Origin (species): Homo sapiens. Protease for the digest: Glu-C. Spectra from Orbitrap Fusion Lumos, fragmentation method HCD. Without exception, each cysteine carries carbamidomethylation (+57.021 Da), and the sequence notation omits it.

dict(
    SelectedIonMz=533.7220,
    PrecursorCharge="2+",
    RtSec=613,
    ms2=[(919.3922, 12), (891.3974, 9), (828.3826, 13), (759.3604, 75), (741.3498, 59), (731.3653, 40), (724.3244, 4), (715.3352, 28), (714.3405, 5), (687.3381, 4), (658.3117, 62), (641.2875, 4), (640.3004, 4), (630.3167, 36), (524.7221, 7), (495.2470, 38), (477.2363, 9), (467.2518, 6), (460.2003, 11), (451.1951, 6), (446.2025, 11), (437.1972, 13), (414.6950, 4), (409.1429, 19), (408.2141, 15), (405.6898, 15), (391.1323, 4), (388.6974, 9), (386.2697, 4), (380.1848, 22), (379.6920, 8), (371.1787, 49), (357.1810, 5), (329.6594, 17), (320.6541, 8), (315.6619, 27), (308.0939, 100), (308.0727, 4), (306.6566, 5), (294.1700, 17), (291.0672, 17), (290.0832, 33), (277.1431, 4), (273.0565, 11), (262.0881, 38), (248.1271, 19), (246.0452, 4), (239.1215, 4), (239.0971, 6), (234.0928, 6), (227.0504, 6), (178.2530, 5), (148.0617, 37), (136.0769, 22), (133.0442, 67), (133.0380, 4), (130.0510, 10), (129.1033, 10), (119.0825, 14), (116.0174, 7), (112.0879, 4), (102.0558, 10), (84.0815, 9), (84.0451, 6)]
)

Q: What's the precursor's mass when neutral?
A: 1065.429 Da, i.e. (m/z − 1.00728) × 2.

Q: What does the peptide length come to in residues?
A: 8 residues long.

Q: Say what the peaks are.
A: 308.0939: y2 | 759.3604: b6 | 133.0442: immonium C(cam) | 658.3117: b5 | 741.3498: b6-18 | 371.1787: b6-18^2 | 731.3653: a6 | 495.2470: b4 | 262.0881: int(TC) | 148.0617: y1 | 630.3167: a5 | 290.0832: y2-18 | 380.1848: b6^2 | 136.0769: immonium Y | 409.1429: y3 | 248.1271: b4^2 | 294.1700: b2 | 329.6594: b5^2 | 408.2141: b3 | 919.3922: b7 | 460.2003: b7^2 | 102.0558: immonium E | 130.0510: y1-18 | 891.3974: a7 | 477.2363: b4-18 | 320.6541: b5-18^2 | 524.7221: prec-18^2 | 84.0451: immonium E-18 | 234.0928: int(TC-28) | 467.2518: a4 | 451.1951: b7-18^2 | 641.2875: b5-17 | 391.1323: y3-18 | 112.0879: immonium R-17 | 239.1215: b4-18^2 | 277.1431: b2-17 | 640.3004: b5-18

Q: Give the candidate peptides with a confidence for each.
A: RHNSYTCE (confidence 99%)

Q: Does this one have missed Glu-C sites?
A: Count: 0.